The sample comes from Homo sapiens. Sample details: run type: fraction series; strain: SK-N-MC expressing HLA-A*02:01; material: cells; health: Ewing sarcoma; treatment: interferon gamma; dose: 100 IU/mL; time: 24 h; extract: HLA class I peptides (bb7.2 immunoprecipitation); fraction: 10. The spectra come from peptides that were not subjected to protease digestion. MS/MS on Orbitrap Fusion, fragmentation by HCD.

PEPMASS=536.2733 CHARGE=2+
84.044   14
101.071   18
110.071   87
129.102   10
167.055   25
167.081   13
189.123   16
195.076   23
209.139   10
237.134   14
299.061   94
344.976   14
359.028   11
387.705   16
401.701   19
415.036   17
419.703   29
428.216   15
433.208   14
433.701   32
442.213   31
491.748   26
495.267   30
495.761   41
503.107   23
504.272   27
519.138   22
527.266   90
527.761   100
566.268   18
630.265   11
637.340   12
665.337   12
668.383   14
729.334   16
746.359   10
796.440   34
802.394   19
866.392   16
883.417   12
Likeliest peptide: QM(ox)QSRVHVA [high, 99%]
Calculated mass: 1070.5291 Da
Precursor error: +2.7 ppm
Matched intensity: 56%
Bond coverage: 5 of 8
From protein: Focadhesin (FOCAD, Q5VW36)
Protein positions: 1155-1163
Protein's organism: Homo sapiens
Neutral mass: 1070.532 Da
Stretches of unproven order: Q1-M2, S4-V6
Peak assignments: 84.044: Q-NH3 immonium, 101.071: a1, 110.071: H immonium, 189.123: y2, 209.139: internal-VH-CO, 237.134: internal-VH, 433.208: b7-H2O 2+, 433.701: b7-NH3 2+, 442.213: b7 2+, 491.748: b8 2+, 504.272: precursor-CH4SO 2+, 527.266: precursor-H2O 2+, 527.761: precursor-NH3 2+, 630.265: b5-NH3, 668.383: y6, 729.334: b6-NH3, 746.359: b6, 796.440: y7, 866.392: b7-NH3, 883.417: b7